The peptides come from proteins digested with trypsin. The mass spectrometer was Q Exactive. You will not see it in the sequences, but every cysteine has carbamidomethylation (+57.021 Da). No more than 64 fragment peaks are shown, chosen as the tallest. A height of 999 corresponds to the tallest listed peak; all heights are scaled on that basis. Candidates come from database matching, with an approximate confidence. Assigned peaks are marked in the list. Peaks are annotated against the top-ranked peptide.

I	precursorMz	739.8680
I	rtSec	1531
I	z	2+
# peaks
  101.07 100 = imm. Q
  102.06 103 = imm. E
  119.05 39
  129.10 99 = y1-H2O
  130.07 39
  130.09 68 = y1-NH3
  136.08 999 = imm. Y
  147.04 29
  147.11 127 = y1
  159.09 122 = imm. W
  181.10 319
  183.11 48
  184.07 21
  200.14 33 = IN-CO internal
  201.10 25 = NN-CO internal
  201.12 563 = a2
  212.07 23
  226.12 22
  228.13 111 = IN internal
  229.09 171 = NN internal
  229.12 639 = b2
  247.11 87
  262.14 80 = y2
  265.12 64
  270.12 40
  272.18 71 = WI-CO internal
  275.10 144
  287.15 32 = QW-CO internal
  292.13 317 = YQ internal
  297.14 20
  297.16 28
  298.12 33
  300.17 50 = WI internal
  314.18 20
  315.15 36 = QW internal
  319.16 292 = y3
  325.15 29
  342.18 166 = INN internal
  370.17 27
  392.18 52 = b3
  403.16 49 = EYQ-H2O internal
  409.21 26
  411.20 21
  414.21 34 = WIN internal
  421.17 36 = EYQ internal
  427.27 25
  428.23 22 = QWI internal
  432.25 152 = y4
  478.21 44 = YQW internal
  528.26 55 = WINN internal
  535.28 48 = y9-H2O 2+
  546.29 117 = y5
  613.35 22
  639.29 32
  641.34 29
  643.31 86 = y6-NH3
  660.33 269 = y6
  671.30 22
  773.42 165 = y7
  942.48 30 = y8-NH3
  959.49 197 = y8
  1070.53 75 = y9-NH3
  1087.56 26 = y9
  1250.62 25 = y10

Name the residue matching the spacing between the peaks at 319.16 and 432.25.
With a residue mass of 113.08, leucine or isoleucine (L/I) matches the gap of 113.09.

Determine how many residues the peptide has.
12 residues long.

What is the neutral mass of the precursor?
First m/z − 1.00728, then × 2: 1477.721 Da.

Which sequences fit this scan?
- VEYQWINNIGDK: very strong

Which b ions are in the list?
b2 and b3.

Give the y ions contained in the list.
y1, y2, y3, y4, y5, y6, y7, y8, y9 and y10.

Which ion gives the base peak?
It is imm. Y at m/z 136.08: the immonium ion of tyrosine.